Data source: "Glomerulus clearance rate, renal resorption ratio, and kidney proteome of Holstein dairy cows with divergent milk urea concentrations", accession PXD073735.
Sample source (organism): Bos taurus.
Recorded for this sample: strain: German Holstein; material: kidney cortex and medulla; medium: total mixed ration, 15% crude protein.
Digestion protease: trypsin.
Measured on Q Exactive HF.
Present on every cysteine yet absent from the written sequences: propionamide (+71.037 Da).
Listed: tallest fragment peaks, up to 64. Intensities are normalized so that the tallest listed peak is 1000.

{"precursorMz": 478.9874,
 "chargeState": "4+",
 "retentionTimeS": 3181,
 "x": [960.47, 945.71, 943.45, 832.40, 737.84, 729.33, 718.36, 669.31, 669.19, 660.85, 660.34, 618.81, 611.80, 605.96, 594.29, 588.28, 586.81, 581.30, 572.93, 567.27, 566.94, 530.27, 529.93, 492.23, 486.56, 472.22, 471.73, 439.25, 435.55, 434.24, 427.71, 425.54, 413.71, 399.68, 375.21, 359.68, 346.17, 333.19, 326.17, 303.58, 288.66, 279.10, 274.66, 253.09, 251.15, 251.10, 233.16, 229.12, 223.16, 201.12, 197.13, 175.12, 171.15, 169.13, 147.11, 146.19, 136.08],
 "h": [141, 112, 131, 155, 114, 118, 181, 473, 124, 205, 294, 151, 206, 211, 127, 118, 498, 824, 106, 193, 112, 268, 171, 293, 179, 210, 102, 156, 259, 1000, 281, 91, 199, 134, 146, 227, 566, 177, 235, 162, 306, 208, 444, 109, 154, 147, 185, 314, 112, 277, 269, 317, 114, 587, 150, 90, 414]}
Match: PVELHDYVQNHFTSAR (confident, 99%)
PTMs: none; Error: -1.2 ppm; Explained intensity: 68%; Bond coverage: 14 of 15; Measured neutral mass: 1911.920 Da; Peptide ends: one end was not made by the enzyme; Residues the ladder does not order: S14-A15
Assignments: immonium Y (136.08) | a2 (169.13) | y1 (175.12) | b2 (197.13) | internal VE-CO (201.12) | internal LH-CO (223.16) | internal VE (229.12) | internal DY-CO (251.10) | internal LH (251.15) | internal HD (253.09) | internal DY (279.10) | b5(2+) (288.66) | b3 (326.17) | y3 (333.19) | b6(2+) (346.17) | y6(2+) (359.68) | b7(2+) (427.71) | y4 (434.24) | b4 (439.25) | y8-H2O(2+) (471.73) | y8-NH3(2+) (472.22) | y12(3+) (492.23) | y13(3+) (529.93) | y9(2+) (530.27) | y5 (581.30) | y15(3+) (605.96) | y10(2+) (611.80) | y11(2+) (669.31) | y6 (718.36) | y12-NH3(2+) (729.33) | y12(2+) (737.84) | y7 (832.40) | y8 (960.47)